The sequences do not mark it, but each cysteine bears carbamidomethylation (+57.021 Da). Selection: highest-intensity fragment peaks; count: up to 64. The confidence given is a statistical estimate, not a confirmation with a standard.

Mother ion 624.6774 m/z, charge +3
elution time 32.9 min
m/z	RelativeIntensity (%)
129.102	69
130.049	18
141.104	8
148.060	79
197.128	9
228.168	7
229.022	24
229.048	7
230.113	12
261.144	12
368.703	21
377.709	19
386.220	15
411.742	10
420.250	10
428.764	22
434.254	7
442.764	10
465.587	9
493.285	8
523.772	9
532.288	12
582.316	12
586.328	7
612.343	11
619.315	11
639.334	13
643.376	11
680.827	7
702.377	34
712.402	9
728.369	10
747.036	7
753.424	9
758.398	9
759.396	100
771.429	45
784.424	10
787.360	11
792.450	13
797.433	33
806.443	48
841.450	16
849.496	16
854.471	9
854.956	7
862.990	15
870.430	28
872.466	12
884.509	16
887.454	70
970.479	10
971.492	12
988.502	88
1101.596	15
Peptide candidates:
* KVKDATQITQGPRSTIE (0.99)
PTMs: none
Formula: C79H138N24O28
Theoretical neutral mass: 1871.0112 Da
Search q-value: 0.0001
Species: Homo sapiens
Order taken from the database: K3-T6, P12-R13, S14-T15
Interpreted peaks: y1-H2O = 130.049 | y1 = 148.060 | b2 = 228.168 | internal TQ = 230.113 | y2 = 261.144 | b7-NH3++ = 377.709 | b7++ = 386.220 | b8-NH3++ = 434.254 | b8++ = 442.764 | b9++ = 493.285 | b6 = 643.376 | y6 = 702.377 | b13++ = 712.402 | b7-H2O = 753.424 | y7 = 759.396 | b7 = 771.429 | b15-H2O++ = 797.433 | b15++ = 806.443 | b16-NH3++ = 854.471 | b16++ = 862.990 | y8-NH3 = 870.430 | y16++ = 872.466 | b8 = 884.509 | y8 = 887.454 | y9-H2O = 970.479 | y9 = 988.502 | y10 = 1101.596

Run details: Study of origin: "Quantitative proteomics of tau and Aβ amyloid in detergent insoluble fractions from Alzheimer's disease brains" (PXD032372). The sample was obtained from Homo sapiens. Recorded for this sample: material: frontal cortex; clinical group: Alzheimer's disease. Enzymatic digestion was performed using Lys-N. Fragmentation: HCD; instrument: Orbitrap Eclipse.